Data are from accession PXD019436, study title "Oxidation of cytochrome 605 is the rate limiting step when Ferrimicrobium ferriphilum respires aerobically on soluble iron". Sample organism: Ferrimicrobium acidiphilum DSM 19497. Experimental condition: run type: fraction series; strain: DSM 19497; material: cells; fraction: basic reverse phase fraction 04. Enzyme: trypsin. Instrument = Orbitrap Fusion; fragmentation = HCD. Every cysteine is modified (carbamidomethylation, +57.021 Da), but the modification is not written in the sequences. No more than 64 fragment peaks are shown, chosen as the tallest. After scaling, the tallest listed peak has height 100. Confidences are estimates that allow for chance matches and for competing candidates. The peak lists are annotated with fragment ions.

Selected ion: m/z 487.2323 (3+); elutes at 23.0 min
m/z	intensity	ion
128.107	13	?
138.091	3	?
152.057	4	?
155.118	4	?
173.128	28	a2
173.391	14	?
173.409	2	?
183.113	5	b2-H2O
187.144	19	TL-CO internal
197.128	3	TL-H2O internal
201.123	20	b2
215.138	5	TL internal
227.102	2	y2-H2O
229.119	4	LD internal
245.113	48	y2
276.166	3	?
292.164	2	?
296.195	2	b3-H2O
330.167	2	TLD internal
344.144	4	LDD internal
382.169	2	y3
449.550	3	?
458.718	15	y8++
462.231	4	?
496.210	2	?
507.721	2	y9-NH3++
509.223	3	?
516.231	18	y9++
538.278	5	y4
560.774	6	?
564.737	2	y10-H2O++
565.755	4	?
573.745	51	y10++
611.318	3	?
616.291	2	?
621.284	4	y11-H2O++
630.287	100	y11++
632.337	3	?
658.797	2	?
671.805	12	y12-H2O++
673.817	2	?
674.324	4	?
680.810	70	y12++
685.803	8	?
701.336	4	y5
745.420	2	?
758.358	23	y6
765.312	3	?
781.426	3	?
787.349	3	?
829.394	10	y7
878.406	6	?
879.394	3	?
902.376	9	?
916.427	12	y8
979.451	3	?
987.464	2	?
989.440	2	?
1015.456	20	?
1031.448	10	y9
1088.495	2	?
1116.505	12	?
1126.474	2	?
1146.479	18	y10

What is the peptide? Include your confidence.
VTLDDSAGYRHPE - high, 99%

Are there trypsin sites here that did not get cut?
Missed after R10; count 1.

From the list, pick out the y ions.
y2, y3, y4, y5, y6, y7, y8, y9, y10, y11 and y12.

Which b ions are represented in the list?
b2.

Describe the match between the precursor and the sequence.
Referenced to the computed m/z of 487.2319, the error is +0.8 ppm.